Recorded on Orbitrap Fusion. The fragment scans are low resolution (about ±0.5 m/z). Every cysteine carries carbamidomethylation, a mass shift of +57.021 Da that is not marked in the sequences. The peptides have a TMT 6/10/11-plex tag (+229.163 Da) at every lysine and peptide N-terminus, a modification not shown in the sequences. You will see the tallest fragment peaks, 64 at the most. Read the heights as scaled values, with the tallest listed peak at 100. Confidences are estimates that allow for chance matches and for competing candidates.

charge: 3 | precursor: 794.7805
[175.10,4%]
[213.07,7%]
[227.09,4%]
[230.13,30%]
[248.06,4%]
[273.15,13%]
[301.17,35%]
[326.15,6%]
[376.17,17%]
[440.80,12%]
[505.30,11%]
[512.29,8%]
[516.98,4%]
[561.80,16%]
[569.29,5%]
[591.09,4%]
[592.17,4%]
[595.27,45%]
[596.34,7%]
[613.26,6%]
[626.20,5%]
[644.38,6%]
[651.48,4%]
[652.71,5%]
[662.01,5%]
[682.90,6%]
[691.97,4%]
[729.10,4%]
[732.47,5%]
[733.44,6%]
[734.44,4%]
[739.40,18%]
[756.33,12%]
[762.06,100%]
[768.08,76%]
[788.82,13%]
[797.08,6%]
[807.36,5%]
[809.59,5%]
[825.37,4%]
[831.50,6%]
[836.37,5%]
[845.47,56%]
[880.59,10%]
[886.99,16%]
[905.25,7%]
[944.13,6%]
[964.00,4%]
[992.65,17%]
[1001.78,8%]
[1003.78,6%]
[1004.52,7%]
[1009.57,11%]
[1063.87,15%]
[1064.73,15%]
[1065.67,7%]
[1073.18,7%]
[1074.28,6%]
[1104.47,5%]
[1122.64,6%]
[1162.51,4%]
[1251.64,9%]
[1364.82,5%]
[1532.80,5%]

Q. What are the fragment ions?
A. 376.17 is y(1), 733.44 is y(2), 880.59 is y(3), 440.80 is y(3)++, 1009.57 is y(4), 505.30 is y(4)++, 1122.64 is y(5), 561.80 is y(5)++, 1251.64 is y(6), 1364.82 is y(7), 682.90 is y(7)++, 739.40 is y(8)++, 797.08 is y(9)++, 845.47 is y(10)++, 301.17 is b(1), 512.29 is b(3), 905.25 is b(6), 825.37 is b(12)++, 1004.52 is b(13)++, 886.99 is y(11)-H3PO4++, 944.13 is y(12)-H3PO4++, 595.27 is b(4)-H3PO4, 807.36 is b(6)-H3PO4, 1162.51 is b(9)-H3PO4, 273.15 is a(1), 992.65 is y(13)-H3PO4++ or y(4)-NH3, 762.06 is prec-H3PO4+++, 788.82 is prec-H2O+++, 596.34 is b(4)-H3PO4 M+1

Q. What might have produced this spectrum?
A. APNT(ph)PDILEIEFKK
Confidence: 99%

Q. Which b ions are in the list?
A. b1, b3, b6, b12 and b13.